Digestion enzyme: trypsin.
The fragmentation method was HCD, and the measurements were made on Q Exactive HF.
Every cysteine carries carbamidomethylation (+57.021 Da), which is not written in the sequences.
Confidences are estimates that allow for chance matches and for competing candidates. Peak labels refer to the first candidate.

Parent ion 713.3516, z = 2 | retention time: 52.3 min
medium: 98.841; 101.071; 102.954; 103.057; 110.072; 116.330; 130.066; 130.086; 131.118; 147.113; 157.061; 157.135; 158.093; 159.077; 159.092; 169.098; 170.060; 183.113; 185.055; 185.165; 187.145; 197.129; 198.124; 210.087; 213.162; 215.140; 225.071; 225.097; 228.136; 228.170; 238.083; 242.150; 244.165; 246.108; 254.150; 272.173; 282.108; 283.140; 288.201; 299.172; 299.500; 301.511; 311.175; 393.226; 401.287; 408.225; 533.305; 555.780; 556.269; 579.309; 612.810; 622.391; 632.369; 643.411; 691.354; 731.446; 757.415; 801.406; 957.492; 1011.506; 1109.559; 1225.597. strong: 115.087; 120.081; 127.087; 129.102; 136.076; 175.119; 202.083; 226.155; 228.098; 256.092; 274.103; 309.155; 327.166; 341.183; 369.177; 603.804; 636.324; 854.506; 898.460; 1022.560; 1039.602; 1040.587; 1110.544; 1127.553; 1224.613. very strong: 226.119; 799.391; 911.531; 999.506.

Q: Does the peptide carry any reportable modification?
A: None to report.

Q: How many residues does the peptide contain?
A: 12 residues.

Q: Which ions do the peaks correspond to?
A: 101.071 is immonium Q | 120.081 is immonium F | 136.076 is immonium Y | 158.093 is y1-NH3 | 159.092 is immonium W | 175.119 is y1 | 185.055 is b2-NH3 | 202.083 is b2 | 282.108 is b3-NH3 | 309.155 is int(PQT-H2O) | 327.166 is int(PQT) | 393.226 is y3 | 555.780 is y9-NH3(2+) | 579.309 is y4 | 603.804 is y10-H2O(2+) | 612.810 is y10(2+) | 636.324 is y5 | 799.391 is y6 | 898.460 is y7 | 999.506 is y8 | 1109.559 is y9-H2O | 1110.544 is y9-NH3 | 1127.553 is y9 | 1224.613 is y10

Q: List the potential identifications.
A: {"SNPQTVYGWFAR": 0.99}
Likely also present: DGTLQGPNLELLR, 2+, precursor 713.39. Ions: 274.103 is b3 | 288.201 is y2 | 401.287 is y3 | 643.411 is y5 | 854.506 is y7 | 911.531 is y8